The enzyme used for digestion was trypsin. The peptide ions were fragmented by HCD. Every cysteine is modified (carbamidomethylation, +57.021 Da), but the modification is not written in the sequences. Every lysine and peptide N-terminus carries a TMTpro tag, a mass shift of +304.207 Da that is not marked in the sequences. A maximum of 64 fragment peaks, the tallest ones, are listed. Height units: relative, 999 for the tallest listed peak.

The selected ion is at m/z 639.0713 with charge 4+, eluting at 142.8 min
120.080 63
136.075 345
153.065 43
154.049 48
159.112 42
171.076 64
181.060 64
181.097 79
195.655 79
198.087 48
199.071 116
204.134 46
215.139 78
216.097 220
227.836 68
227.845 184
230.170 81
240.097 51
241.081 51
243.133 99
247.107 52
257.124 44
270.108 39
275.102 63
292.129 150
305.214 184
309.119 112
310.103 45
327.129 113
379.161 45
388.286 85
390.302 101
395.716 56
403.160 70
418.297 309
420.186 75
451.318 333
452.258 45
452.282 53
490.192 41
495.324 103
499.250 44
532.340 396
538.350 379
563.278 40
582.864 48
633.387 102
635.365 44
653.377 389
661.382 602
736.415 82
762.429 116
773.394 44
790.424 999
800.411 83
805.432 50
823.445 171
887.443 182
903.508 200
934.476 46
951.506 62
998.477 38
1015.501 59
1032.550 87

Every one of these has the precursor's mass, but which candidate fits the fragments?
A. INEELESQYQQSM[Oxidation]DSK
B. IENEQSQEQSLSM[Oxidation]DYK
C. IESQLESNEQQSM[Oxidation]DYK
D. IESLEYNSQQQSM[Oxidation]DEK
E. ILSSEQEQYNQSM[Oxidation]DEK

The answer is A. Counting the matched b and y ions gives 12 for A, 4 for B, 3 for C, 2 for D and 2 for E.

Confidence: 0.99
Fragment annotation: b4 (790.424); b3 (661.382); b2 (532.340); y3 (653.377); y2 (538.350); imm. Y (136.075); y1 (451.318); b1 (418.297); internal SQ (216.097); b5 (903.508); tag ion (305.214); y5 (887.443); y5-CH4SO (823.445); internal QY (292.129); a4 (762.429); a3 (633.387); a1 (390.302); internal EL (243.133); b6 (1032.550); y4 (800.411); y4-CH4SO (736.415); internal EL-CO (215.139); internal QYQ (420.186); y6-CH4SO (951.506); y6 (1015.501); internal SQ-H2O (198.087); internal SQY (379.161); y6-H2O++ (499.250); y3-H2O (635.365); internal QQ (257.124); b4-NH3 (773.394); y7-H2O++ (563.278); y6-NH3 (998.477)